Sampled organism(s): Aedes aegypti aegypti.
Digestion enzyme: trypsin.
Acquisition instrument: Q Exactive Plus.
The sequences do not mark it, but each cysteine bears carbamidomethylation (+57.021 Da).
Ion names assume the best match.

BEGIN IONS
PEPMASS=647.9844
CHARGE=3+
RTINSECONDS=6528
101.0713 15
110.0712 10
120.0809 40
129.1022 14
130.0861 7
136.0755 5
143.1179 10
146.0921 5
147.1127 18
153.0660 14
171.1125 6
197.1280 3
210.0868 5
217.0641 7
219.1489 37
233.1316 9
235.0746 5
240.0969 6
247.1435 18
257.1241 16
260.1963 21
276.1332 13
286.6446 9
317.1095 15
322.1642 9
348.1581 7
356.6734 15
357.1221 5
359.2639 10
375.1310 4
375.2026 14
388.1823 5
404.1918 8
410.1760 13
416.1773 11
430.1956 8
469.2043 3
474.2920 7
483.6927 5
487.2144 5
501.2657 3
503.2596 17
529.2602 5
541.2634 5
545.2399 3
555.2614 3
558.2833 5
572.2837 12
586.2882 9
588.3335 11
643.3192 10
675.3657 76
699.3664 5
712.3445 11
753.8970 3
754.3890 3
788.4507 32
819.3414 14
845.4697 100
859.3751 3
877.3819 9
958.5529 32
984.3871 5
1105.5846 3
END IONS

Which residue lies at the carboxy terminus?
K = lysine.

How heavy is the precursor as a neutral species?
Neutral mass = 3 × (m/z − 1.00728) = 1940.931 Da.

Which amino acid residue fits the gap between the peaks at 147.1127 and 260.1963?
The spacing of 113.0836 matches leucine or isoleucine (L/I), whose residue mass is 113.0841.

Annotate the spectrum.
147.11: y1
260.20: y2
359.26: y3
474.29: y4
588.33: y5
675.37: y6
788.45: y7
845.47: y8
958.55: y9
1105.58: y10
247.14: b2
375.20: b3
503.26: b4
984.39: b8
129.10: y1-18
130.09: y1-17
819.34: b7-18
219.15: a2
143.12: internal LG-28
171.11: internal LG
217.06: internal SM(ox)-18
235.07: internal SM(ox)
257.12: internal QQ
276.13: internal FQ
317.11: internal SND
348.16: internal SM(ox)L
404.19: internal FQQ
416.18: internal SNDV
430.20: internal LSND
101.07: Imm-Q
120.08: Imm-F

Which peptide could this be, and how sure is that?
  VFQQCSSM(ox)LGLSNDVLK (confidence 99%)